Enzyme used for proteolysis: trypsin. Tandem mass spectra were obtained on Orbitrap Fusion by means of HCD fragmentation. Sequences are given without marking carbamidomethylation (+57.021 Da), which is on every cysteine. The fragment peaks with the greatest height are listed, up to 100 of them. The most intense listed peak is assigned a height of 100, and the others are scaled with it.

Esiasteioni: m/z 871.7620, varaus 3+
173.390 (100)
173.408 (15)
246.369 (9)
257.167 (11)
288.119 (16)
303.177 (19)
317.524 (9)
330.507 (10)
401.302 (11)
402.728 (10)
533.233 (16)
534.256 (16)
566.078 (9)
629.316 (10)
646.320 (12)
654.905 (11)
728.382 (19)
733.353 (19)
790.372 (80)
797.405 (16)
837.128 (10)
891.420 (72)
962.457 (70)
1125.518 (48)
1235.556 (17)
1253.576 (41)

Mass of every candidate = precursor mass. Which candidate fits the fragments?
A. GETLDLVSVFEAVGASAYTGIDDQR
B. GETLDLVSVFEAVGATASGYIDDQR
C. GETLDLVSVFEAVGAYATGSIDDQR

(C)

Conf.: secure
Assigned peaks:
y7	790.372
y8	891.420
y9	962.457
y10	1125.518
y12	1253.576
b7	728.382
y2	303.177
y6	733.353
y12-H2O	1235.556
b3	288.119
b8-H2O	797.405
y4	533.233
y5	646.320
b6	629.316